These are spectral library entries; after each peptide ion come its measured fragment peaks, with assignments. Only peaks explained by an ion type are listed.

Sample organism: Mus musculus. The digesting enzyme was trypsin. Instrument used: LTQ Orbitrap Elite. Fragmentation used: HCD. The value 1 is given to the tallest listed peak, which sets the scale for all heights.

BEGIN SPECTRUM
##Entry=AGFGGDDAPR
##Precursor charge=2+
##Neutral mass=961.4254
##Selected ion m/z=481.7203
101.0707=0.034 = a2
120.0806=0.297 = F immonium
129.0657=0.034 = b2
175.1186=0.030 = y1
255.1451=0.057 = y2-NH3
262.1186=0.669 = int GFG
272.1715=0.088 = y2
333.1559=0.129 = b4
343.2086=0.285 = y3
458.2357=0.258 = y4
472.7172=0.053 = p-H2O++
573.2629=0.137 = y5
630.2834=1.000 = y6
END SPECTRUM
Estimated probability: 0.99

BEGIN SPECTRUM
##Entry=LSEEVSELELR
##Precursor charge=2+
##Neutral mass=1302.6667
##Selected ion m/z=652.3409
173.1283=0.136 = a2
183.1126=0.103 = b2-H2O
201.1231=0.193 = b2
259.0925=0.109 = int EE
288.2030=0.156 = y2
312.1553=0.198 = b3-H2O
346.1245=0.136 = int SEE
417.2460=0.149 = y3
445.1931=0.119 = int SEEV
459.2091=0.186 = b4
530.3274=0.155 = y4
558.2775=0.100 = b5
659.3706=0.160 = y5
746.4036=1.000 = y6
845.4722=0.459 = y7
974.5146=0.278 = y8
1103.5571=0.185 = y9
1190.5875=0.133 = y10
END SPECTRUM
Estimated probability: 0.99